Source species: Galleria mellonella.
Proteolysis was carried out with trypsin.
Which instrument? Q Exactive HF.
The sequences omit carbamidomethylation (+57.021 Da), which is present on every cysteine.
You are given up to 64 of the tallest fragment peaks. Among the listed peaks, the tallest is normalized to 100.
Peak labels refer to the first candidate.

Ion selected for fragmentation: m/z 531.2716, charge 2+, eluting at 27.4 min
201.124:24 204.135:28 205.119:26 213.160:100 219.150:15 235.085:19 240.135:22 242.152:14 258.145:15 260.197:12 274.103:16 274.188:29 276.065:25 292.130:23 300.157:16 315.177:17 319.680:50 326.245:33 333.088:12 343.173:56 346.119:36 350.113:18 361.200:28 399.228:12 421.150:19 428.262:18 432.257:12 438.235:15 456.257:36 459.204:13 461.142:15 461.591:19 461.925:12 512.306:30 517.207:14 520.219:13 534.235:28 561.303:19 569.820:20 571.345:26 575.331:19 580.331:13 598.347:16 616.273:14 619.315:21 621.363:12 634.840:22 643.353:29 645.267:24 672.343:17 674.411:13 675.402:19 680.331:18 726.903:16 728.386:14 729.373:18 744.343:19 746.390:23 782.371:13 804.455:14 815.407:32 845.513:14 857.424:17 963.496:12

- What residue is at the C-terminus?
  That is serine (S).

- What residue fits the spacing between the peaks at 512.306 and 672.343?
  The match is cysteine (C) with carbamidomethylation: gap 160.037, residue mass 160.031.

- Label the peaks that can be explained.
  205.119 y2+ | 213.160 b2+ | 326.245 b3+ | 512.306 b5+ | 672.343 b6+ | 729.373 b7+ | 857.424 b8+

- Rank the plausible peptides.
  IVIADCGQVS - 0.99

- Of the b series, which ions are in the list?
  b2, b3, b5, b6, b7 and b8.

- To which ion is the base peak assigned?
  m/z 213.160 is b2+: the first 2 residues (IV), charge 1+.

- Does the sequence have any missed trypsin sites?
  The peptide contains none.